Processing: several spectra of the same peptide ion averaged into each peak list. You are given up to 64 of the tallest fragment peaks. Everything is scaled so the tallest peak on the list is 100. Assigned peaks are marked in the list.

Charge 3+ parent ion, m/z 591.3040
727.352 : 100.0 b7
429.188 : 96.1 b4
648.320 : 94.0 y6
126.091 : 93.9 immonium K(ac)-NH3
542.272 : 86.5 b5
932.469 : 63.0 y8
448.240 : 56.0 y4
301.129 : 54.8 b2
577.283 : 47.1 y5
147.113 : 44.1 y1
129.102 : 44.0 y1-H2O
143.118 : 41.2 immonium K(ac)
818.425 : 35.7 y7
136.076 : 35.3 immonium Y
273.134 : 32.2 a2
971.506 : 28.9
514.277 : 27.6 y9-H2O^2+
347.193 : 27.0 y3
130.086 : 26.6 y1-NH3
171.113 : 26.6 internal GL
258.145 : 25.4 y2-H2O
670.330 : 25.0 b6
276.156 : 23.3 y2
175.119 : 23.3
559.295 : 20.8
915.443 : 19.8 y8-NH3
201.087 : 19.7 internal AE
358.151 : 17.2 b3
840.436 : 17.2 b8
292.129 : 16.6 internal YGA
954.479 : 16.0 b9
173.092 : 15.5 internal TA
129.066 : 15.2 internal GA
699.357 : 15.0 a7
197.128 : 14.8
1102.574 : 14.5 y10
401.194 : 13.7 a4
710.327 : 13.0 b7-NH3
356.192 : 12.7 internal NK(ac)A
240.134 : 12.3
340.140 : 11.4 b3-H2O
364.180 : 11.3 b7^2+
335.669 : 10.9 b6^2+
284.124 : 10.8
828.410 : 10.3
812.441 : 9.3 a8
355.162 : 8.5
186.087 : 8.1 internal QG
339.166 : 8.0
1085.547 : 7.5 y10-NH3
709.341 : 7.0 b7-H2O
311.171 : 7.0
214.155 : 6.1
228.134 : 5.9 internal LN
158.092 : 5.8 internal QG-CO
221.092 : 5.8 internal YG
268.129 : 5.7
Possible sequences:
1) HYGALQGLNK(ac)AETAEK [0.99]
Modifications: acetylation on K10
Monoisotopic mass: 1770.8901 Da
Matched intensity: 90%
Protein: 2,3-bisphosphoglycerate-dependent phosphoglycerate mutase (gpmA, P62707)
Protein positions: 91-106
Organism: Escherichia coli

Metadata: This one is from Escherichia coli. The method of fragmentation was HCD.